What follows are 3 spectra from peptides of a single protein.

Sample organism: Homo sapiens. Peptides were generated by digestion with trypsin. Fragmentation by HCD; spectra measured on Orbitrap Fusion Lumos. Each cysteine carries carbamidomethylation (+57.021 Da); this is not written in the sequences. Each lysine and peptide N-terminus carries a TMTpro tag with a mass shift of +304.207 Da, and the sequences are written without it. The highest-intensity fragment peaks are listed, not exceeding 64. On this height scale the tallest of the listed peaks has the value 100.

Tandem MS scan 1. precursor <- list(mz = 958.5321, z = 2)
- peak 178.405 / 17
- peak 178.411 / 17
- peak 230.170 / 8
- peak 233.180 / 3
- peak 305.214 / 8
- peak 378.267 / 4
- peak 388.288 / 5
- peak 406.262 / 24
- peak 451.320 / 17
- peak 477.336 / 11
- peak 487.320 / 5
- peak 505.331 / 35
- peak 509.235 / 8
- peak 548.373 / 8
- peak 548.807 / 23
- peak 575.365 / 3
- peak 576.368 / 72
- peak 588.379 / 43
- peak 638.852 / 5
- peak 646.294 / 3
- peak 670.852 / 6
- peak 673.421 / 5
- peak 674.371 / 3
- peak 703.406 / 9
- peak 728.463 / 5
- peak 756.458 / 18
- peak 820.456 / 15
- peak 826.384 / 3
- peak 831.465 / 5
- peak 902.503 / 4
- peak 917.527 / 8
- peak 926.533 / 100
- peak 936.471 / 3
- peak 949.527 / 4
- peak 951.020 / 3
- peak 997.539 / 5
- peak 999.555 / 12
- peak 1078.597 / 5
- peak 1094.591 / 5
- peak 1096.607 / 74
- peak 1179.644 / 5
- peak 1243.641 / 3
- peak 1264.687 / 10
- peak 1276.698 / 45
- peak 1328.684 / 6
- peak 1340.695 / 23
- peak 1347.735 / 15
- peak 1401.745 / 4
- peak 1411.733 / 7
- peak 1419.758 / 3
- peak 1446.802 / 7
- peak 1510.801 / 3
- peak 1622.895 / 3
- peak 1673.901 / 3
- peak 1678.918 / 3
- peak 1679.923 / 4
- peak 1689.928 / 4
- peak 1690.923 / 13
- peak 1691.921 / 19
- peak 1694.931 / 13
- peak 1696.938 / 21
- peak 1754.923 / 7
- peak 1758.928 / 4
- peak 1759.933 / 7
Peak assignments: 451.32 y1 | 588.38 y2 | 703.41 y3 | 831.47 y4 | 902.50 y5 | 999.56 y6 | 1096.61 y7 | 548.81 y7 2+ | 1243.64 y8 | 1340.70 y9 | 670.85 y9 2+ | 1411.73 y10 | 1510.80 y11 | 406.26 b1 | 505.33 b2 | 576.37 b3 | 673.42 b4 | 820.46 b5 | 1328.68 b10 | 1078.60 y7-H2O | 1179.64 y8-CH4SO | 1276.70 y9-CH4SO | 638.85 y9-CH4SO 2+ | 1347.74 y10-CH4SO | 1446.80 y11-CH4SO | 487.32 b2-H2O | 756.46 b5-CH4SO | 1264.69 b10-CH4SO | 1401.75 b11-CH4SO | 378.27 a1 | 477.34 a2 | 548.37 a3 | 926.53 precursor-CH4SO 2+ | 949.53 precursor-H2O 2+ | 509.24 internal PPAQD | 646.29 internal PPAQDH | 305.21 cleaved tag
Best match: TVAPM(+15.99)PPAQDHK
Probability correct: 99%

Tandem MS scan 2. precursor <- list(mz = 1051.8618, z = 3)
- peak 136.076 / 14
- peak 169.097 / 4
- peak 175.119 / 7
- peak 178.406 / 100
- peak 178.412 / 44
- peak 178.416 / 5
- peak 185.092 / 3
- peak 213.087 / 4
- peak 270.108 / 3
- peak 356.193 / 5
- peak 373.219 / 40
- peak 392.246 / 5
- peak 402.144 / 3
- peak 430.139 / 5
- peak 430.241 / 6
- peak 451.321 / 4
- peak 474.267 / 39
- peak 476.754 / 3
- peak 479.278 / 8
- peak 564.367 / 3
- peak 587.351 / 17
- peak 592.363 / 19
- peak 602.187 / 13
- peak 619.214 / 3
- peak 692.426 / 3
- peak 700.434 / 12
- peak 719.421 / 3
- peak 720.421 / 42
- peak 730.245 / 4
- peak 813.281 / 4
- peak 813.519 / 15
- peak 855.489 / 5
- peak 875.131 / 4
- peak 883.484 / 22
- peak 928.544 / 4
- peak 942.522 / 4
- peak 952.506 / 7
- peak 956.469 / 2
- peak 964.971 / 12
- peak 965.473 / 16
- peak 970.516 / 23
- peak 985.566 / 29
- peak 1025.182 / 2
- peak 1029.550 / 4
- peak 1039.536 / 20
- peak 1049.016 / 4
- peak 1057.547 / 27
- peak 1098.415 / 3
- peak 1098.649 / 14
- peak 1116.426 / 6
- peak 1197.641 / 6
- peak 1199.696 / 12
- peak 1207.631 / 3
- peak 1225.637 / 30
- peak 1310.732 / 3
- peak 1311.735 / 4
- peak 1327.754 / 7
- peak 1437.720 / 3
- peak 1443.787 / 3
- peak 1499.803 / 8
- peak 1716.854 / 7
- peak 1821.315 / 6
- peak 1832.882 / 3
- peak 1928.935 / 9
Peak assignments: 175.12 y1 | 373.22 y3 | 474.27 y4 | 587.35 y5 | 700.43 y6 | 813.52 y7 | 928.54 y8 | 985.57 y9 | 1098.65 y10 | 1199.70 y11 | 1327.75 y12 | 1499.80 y14 | 1716.85 y16 | 1928.94 y18 | 964.97 y18 2+ | 1049.02 y20 2+ | 392.25 b1 | 479.28 b2 | 592.36 b3 | 720.42 b4 | 883.48 b5 | 970.52 b6 | 1057.55 b7 | 1225.64 b9 | 1437.72 b11 | 356.19 y3-NH3 | 1310.73 y12-NH3 | 952.51 b6-H2O | 1039.54 b7-H2O | 1207.63 b9-H2O | 564.37 a3 | 692.43 a4 | 855.49 a5 | 942.52 a6 | 1029.55 a7 | 1197.64 a9 | 169.10 internal PA | 185.09 internal SP | 213.09 internal PD | 270.11 internal PDG | 430.14 internal PDGC | 602.19 internal PDGCGD | 136.08 imm. Y | 965.47 y18 2+ 13C | 1311.74 y12-NH3 13C
Best match: SSLQYSSPAPDGCGDQTLGDLLLTPTR
Probability correct: 99%

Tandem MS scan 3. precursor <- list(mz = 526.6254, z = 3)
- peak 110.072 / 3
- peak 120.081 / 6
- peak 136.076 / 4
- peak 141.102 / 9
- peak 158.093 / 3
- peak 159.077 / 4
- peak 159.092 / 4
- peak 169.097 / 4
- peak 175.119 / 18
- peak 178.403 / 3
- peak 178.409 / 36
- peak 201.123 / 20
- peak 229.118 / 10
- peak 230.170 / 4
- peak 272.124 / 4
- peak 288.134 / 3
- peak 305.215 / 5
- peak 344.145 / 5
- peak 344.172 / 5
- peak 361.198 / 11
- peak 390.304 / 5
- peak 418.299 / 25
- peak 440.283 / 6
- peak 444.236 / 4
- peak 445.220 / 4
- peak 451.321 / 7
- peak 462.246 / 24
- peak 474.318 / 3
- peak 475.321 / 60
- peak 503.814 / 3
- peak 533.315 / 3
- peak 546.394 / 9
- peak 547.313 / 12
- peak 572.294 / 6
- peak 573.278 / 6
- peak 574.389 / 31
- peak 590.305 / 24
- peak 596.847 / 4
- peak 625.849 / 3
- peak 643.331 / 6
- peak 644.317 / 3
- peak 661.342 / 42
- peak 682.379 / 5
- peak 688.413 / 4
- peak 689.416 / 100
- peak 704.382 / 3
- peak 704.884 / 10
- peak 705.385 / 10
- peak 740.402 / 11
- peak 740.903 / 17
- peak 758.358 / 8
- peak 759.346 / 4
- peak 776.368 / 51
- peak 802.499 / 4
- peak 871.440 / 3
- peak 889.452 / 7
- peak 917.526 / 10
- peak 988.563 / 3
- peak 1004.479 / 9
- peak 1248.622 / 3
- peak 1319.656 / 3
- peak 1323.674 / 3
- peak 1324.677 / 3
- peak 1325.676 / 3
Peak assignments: 175.12 y1 | 361.20 y2 | 462.25 y3 | 590.31 y4 | 661.34 y5 | 776.37 y6 | 889.45 y7 | 1004.48 y8 | 418.30 b1 | 475.32 b2 | 574.39 b3 | 689.42 b4 | 802.50 b5 | 917.53 b6 | 988.56 b7 | 158.09 y1-NH3 | 344.17 y2-NH3 | 444.24 y3-H2O | 445.22 y3-NH3 | 572.29 y4-H2O | 573.28 y4-NH3 | 643.33 y5-H2O | 644.32 y5-NH3 | 758.36 y6-H2O | 759.35 y6-NH3 | 871.44 y7-H2O | 390.30 a1 | 546.39 a3 | 201.12 internal DL-CO | 229.12 internal DL | 272.12 internal GVD | 288.13 internal TW | 344.15 internal DLD | 159.09 imm. W | 305.22 cleaved tag
Best match: LGVDLDAQTWR
Probability correct: 99%

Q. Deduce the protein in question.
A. Trifunctional purine biosynthetic protein adenosine-3 (GART, P22102).

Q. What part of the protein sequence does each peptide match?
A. TVAPMPPAQDHK (208-219), SSLQYSSPAPDGCGDQTLGDLLLTPTR (634-660), LGVDLDAQTWR (698-708).

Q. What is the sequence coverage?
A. 50 of 1010 residues covered (5%).